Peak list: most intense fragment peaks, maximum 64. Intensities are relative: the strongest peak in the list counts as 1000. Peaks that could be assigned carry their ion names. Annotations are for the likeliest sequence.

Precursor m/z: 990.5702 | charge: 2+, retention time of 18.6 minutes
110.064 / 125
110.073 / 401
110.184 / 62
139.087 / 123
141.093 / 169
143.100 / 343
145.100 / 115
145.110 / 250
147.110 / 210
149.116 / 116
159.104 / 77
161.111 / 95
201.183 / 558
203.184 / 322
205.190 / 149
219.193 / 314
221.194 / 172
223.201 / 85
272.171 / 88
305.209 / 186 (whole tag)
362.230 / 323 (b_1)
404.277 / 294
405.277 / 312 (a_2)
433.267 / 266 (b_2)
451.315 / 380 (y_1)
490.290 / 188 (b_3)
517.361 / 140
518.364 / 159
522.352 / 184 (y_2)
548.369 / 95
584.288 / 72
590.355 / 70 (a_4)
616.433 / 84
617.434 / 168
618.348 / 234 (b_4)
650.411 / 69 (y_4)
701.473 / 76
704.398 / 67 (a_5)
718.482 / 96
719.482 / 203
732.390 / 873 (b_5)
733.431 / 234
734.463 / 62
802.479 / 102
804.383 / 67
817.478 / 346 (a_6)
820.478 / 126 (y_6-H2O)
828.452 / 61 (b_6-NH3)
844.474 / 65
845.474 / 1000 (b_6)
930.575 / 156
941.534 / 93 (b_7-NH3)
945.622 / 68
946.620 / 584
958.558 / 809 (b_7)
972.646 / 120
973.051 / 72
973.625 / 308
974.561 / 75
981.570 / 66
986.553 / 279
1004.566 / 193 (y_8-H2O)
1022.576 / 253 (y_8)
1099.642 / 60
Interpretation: [iTRAQ8plex]-GAGQNIIPSSTGAAK[iTRAQ8plex]
Probability: 99%
Mods: an iTRAQ 8-plex tag on the N-terminus and an iTRAQ 8-plex tag on K15
Precursor mass error: -0.1 ppm
Share of listed intensity explained: 45%
Bonds covered: 10 of 14
Species: Microcystis aeruginosa
Measured neutral mass: 1979.126 Da
Residues whose order the peaks leave open: P8-T11, G12-A13

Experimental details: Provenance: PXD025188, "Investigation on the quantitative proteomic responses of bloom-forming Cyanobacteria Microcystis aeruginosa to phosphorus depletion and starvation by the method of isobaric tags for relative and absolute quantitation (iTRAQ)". Organism: Microcystis aeruginosa. Cells ground in liquid nitrogen, TCA/acetone precipitation, SDT lysis, FASP trypsin digestion, 8-plex iTRAQ labelling, pooled, SCX fractionation into 15 fractions, C18 nanoLC-MS/MS (60 min) on Q Exactive, positive mode, top-10 HCD. Sample conditions: strain: FACHB-905; material: cells; medium: BG-11 with varied phosphorus; time: 7 days; mixed conditions: phosphorus 5.4 mg/L (2 replicates), 0.054 mg/L (3 replicates), 0 mg/L (3 replicates); fraction: SCX fraction 5. Proteolysis was carried out with trypsin. Spectra were acquired by HCD fragmentation; the instrument was Q Exactive HF.